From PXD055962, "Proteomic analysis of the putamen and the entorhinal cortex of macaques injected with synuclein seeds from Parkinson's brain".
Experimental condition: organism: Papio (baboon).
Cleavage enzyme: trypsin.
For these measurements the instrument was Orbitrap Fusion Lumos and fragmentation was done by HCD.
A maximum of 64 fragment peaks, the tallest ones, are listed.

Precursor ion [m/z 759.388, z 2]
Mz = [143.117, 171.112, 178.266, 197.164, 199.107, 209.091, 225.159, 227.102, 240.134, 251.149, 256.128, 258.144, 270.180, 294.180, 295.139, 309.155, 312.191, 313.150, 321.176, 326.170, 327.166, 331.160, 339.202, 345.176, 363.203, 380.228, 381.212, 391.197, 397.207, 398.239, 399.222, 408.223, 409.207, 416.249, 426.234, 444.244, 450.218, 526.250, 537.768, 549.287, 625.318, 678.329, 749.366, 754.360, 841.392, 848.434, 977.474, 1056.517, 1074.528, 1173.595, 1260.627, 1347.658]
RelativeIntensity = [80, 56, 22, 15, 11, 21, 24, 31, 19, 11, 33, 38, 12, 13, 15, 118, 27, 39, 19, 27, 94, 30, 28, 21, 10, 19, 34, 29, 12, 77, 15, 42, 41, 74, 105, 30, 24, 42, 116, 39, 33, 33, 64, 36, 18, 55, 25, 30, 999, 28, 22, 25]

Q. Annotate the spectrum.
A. 321.176 y3 +SSK, 450.218 y4 +E, 549.287 y5 +V, 678.329 y6 +E, 749.366 y7 +A, 848.434 y8 +V, 977.474 y9 +E, 1074.528 y10 +P, 537.768 y10++, 1173.595 y11 +V, 1260.627 y12 +S, 1347.658 y13 +S, 171.112 b2 +GL, 258.144 b3 +S, 345.176 b4 +S, 444.244 b5 +V, 1056.517 y10-H2O, 240.134 b3-H2O, 327.166 b4-H2O, 426.234 b5-H2O, 143.117 a2, 416.249 a5, 199.107 int PE-CO, 209.091 int PE-H2O, 227.102 int PE, 326.170 int VPE, 397.207 int PEVA, 399.222 int VAEV, 526.250 int PEVAE, 625.318 int PEVAEV

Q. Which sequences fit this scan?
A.
#1 GLSSVPEVAEVESSK (99%)

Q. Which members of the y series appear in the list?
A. y3, y4, y5, y6, y7, y8, y9, y10, y11, y12 and y13.

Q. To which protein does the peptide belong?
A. Microtubule-associated protein (MAP2, A0A8I5R684, Papio anubis), residues 1100 to 1114.

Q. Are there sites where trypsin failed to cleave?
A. No.

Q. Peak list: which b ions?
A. b2, b3, b4 and b5.